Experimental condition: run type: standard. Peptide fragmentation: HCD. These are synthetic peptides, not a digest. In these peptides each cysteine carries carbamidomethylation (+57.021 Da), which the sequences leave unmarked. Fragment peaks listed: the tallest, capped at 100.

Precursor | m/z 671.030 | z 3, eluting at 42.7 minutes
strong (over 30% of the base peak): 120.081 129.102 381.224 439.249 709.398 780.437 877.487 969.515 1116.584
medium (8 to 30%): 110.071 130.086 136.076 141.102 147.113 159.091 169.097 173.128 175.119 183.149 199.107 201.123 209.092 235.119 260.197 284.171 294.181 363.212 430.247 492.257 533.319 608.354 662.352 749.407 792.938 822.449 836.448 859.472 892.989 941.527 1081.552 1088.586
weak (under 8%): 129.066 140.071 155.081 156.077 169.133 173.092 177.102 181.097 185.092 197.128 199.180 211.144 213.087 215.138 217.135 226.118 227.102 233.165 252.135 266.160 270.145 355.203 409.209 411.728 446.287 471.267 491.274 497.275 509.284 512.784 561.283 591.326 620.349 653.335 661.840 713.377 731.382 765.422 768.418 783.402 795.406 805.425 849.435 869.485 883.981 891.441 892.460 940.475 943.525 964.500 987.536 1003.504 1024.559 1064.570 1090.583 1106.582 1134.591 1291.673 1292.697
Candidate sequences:
1. EPLSSLRGFFPATVQPHK [99%]
PTMs: none
Elemental formula: C93H143N25O25
Share of listed intensity explained: 75%
Measured neutral mass: 2010.068 Da
Residues the ladder does not order: S5-F9
Annotated peaks: immonium H 110.071, immonium F 120.081, y1-H2O 129.102, y1-NH3 130.086, internal PA-CO 141.102, y1 147.113, internal AT-H2O 155.081, internal PA 169.097, internal AT 173.092, internal LS-CO 173.128, internal PL-CO 183.149, a2 199.107, internal LS 201.123, b2-H2O 209.092, internal PL 211.144, internal QP 226.118, b2 227.102, internal PH 235.119, internal PAT-H2O 252.135, y2-H2O 266.160, internal PAT 270.145, y2 284.171, y6++ 355.203, y3-H2O 363.212, y3 381.224, b4-H2O 409.209, b8-H2O++ 411.728, y8-H2O++ 430.247, y8++ 439.249, y4-H2O 491.274, y4-NH3 492.257, internal PATVQ 497.275, y4 509.284, y9++ 512.784, y5-NH3 591.326, y5 608.354, y6 709.398, b7-H2O 765.422, y7 780.437, y14++ 792.938, b8-H2O 822.449, y15++ 836.448, y8-H2O 859.472, y8 877.487, y16-H2O++ 883.981, y16++ 892.989, y17++ 941.527, b9-H2O 969.515, b9 987.536, y9 1024.559, b10-H2O 1116.584, b10 1134.591